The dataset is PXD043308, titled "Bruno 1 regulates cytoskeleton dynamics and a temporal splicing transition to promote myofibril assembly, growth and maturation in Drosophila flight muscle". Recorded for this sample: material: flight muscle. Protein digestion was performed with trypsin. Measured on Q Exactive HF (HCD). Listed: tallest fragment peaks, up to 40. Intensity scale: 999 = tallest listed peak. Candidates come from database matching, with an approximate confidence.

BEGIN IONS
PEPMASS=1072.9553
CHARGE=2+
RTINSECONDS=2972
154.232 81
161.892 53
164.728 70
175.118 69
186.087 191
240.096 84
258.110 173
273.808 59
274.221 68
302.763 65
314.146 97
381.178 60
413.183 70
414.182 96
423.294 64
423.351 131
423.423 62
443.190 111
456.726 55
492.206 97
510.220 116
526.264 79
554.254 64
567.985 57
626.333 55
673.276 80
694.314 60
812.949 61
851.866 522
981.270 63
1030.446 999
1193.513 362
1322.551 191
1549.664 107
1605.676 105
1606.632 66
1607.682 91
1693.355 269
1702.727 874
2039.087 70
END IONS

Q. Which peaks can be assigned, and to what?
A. 175.118 [y1]; 554.254 [y4]; 1030.446 [y8]; 1193.513 [y9]; 1322.551 [y10]; 1605.676 [y13]; 1702.727 [y14]; 851.866 [y14(2+)]; 186.087 [b2]; 314.146 [b3]; 443.190 [b4]; 694.314 [b7]; 240.096 [int. QE-H2O]; 258.110 [int. QE]; 381.178 [int. EPGP]; 510.220 [int. PGPEE]

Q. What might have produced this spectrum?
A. GQQEPGPEEYPSYEEYSR [99%]

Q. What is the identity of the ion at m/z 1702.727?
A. The peak at m/z 1702.727 comes from y14, that is, the last 14 residues (PGPEEYPSYEEYSR), charge 1+.